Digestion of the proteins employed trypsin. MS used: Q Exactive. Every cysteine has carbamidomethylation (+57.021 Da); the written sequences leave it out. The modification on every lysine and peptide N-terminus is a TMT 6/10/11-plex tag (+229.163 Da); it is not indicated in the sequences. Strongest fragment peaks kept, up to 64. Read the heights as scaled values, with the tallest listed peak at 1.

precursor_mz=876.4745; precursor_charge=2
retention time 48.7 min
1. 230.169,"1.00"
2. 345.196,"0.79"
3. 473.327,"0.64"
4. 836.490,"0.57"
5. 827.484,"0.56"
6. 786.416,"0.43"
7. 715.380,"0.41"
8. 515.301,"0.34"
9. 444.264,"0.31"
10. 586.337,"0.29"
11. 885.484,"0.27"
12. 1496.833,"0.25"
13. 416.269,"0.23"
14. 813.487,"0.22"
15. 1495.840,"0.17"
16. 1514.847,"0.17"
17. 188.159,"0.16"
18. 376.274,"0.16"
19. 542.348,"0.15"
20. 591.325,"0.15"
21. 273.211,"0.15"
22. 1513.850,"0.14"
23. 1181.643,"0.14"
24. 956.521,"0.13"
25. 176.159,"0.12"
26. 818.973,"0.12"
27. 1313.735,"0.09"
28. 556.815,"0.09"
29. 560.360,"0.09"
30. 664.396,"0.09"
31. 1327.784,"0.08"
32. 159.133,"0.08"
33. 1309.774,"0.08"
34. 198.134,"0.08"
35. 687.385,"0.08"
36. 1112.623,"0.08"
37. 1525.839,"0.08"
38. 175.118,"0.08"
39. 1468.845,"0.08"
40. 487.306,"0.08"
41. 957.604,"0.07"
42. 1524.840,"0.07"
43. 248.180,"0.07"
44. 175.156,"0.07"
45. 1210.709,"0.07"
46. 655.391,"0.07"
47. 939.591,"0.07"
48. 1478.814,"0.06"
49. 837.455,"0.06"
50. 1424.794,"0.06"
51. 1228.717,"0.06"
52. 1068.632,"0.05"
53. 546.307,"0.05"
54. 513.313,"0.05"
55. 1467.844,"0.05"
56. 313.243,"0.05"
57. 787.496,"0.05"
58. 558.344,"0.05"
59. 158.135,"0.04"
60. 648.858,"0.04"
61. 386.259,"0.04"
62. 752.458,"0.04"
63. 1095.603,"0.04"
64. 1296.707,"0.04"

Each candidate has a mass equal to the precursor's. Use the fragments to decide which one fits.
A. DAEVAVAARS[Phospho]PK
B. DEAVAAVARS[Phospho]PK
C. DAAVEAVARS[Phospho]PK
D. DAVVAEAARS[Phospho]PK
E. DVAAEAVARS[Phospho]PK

Candidate E: DVAAEAVARS[Phospho]PK.

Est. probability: 0.99
Explained peaks: intact tag at 230.169, b1 at 345.196, y1 at 376.274, a2 at 416.269, b2 at 444.264, y2 at 473.327, a3 at 487.306, b3 at 515.301, y3-H3PO4 at 542.348, b9^2+ at 556.815, a4 at 558.344, b4 at 586.337, b10-H3PO4^2+ at 591.325, y11-H3PO4^2+ at 655.391, a5 at 687.385, b5 at 715.380, b6 at 786.416, p-H3PO4^2+ at 827.484, b7 at 885.484, y7-H3PO4 at 939.591, b8 at 956.521, y8-H3PO4 at 1068.632, b9-NH3 at 1095.603, b9 at 1112.623, b10-H3PO4 at 1181.643, y10-H3PO4 at 1210.709, y11-H3PO4 at 1309.774